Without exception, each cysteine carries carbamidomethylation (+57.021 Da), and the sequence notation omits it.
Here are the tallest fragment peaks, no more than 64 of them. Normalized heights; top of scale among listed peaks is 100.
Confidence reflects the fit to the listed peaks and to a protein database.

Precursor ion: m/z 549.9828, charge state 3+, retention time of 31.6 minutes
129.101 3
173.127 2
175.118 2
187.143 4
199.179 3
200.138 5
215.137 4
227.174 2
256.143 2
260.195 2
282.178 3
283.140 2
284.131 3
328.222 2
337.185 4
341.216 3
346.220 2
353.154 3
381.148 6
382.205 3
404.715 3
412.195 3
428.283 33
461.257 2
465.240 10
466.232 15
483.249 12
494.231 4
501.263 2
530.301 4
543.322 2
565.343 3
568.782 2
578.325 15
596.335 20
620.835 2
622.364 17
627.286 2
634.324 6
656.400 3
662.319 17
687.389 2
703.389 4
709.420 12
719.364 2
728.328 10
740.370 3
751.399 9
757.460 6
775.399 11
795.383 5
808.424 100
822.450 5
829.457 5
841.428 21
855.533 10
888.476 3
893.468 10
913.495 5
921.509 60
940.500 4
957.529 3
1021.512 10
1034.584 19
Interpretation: QATVTLLLGEGHPAIK
Conf.: confident
Modified residues: none
Calculated mass: 1646.9356 Da
Error: -5.4 ppm
Share of listed intensity explained: 58%
Protein: Aspartate aminotransferase (PPAR00522_LOCUS18601, A0A7S0YPE3)
Position in protein: 123-138
Identified fragments: 260.20 y2, 428.28 y4, 565.34 y5, 622.36 y6, 751.40 y7, 808.42 y8, 404.72 y8 2+, 921.51 y9, 461.26 y9 2+, 1034.58 y10, 501.26 b5, 129.10 y1-H2O, 283.14 b3-H2O, 382.21 b4-H2O, 483.25 b5-H2O, 596.34 b6-H2O, 709.42 b7-H2O, 187.14 internal-TL-CO, 199.18 internal-LL-CO, 215.14 internal-TL, 227.17 internal-LL, 282.18 internal-PAI, 328.22 internal-TLL, 381.15 internal-GEGH

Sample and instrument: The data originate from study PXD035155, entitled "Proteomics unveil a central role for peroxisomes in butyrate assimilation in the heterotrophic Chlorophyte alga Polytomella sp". The sample under study is from Polytomella sp. SAG 198.80. Sample details: strain: SAG 198.80; material: cells; medium: HAP medium with acetate (1 gC/L); time: exponential growth phase. The sample was digested using trypsin. The instrument was Q Exactive HF.